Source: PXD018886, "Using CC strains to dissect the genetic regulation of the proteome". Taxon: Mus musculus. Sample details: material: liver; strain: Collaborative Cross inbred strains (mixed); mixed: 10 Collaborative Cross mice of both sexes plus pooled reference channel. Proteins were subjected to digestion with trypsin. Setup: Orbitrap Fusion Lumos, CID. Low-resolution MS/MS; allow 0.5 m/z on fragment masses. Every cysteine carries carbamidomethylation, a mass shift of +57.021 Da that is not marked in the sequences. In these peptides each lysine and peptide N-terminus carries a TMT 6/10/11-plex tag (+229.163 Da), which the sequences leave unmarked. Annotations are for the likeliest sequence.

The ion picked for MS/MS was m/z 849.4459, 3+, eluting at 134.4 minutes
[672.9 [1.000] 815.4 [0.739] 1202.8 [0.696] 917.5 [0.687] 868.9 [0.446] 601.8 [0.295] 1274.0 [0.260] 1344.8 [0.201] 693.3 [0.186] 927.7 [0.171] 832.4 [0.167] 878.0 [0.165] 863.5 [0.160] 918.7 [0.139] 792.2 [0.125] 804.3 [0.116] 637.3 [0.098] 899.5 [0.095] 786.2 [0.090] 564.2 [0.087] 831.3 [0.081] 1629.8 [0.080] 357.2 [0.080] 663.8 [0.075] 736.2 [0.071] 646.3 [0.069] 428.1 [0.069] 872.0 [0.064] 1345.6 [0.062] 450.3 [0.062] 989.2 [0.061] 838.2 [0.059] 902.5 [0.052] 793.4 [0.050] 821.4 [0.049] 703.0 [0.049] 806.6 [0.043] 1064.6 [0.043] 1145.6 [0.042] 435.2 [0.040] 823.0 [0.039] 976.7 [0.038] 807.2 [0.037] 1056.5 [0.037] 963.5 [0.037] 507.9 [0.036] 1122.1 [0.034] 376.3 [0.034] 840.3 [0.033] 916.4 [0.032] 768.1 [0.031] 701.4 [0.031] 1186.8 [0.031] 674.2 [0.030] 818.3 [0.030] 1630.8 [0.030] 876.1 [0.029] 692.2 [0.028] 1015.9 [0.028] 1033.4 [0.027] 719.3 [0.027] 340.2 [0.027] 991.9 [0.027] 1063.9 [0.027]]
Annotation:
mz,ion
435.2,y3+ +MER
564.2,y4+ +E
693.3,y5+ +E
792.2,y6+ +V
863.5,y7+ +A
1202.8,y10+ +PEL
601.8,y10++
701.4,y12++ +QA
1629.8,y14+ +PM
815.4,y14++
872.0,y15++ +L
646.3,b4+
804.3,b6+ +GT
917.5,b7+ +L
1145.6,b9+ +PM
1344.8,b11+ +QA
672.9,b11++
786.2,b13++ +PE
878.0,b15++ +LA
927.7,b16++ +V
1056.5,b18++ +EE
1122.1,b19++ +M
1186.8,b20++ +E
899.5,b7-H2O+
868.9,b15-H2O++
637.3,y11++ or b10++
1274.0,b10+ or y11+
918.7,b7+ isotope
1345.6,b11+ isotope
1630.8,y14+ isotope
What it could be:
* FVGLGTLPMQAPELAVEEMER (confident, 99%)
Elemental formula: C110[13C]4H185N26[15N]O34S2 | Calculated monoisotopic mass: 2545.3123 Da | Backbone bonds with an ion: 13 of 20 | Protein: 2-amino-3-carboxymuconate-6-semialdehyde decarboxylase (Acmsd, Q8R519) | Residues whose order the peaks leave open: F1-L4, G5-T6, P8-M9, Q10-A11, P12-E13